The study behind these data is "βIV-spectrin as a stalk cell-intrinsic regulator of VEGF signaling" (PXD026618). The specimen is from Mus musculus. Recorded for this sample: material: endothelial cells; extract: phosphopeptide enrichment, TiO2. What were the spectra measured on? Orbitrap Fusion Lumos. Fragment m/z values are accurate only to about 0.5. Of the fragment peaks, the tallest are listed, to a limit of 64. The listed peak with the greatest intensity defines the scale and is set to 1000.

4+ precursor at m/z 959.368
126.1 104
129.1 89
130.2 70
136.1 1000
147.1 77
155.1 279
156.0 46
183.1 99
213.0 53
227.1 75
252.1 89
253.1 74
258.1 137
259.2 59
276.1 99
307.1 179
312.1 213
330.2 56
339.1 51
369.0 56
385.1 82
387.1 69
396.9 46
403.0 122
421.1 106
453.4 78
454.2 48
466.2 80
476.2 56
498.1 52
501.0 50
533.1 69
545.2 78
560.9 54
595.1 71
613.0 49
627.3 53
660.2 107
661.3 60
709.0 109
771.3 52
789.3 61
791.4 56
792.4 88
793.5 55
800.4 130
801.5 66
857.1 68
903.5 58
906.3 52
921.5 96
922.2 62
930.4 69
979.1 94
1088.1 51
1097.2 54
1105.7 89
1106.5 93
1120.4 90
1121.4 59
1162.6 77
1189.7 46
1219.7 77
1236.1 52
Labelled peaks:
- y(1), 147.1
- y(2), 276.1
- y(4), 476.2
- y(1)-18, 129.1
- y(2)-18, 258.1
- y(5)-98, 545.2
- y(6)-98, 660.2
- y(7)-98, 789.3
- y(14)-98^2+, 800.4
- y(15)-98^2+, 857.1
- y(16)-98^2+, 921.5
- y(17)-98^2+, 979.1
- b(2)-98, 183.1
- b(3)-98, 312.1
- b(7)-98, 792.4
- b(7)-98^2+, 396.9
- b(10)-98^2+, 560.9
- y(6)-98 iso1, 661.3
- b(7)-98 iso1, 793.5
Putative IDs: {"S(+79.97)LEETLHNVDLS(+79.97)S(+79.97)DDELPRDEEALEDS(+79.97)AEEK": "about even", "SLEET(+79.97)LHNVDLS(+79.97)S(+79.97)DDELPRDEEALEDS(+79.97)AEEK": "about even"}
Same sequence; the site is what is uncertain.
Protein's organism: Mus musculus | Measured neutral mass: 3833.443 Da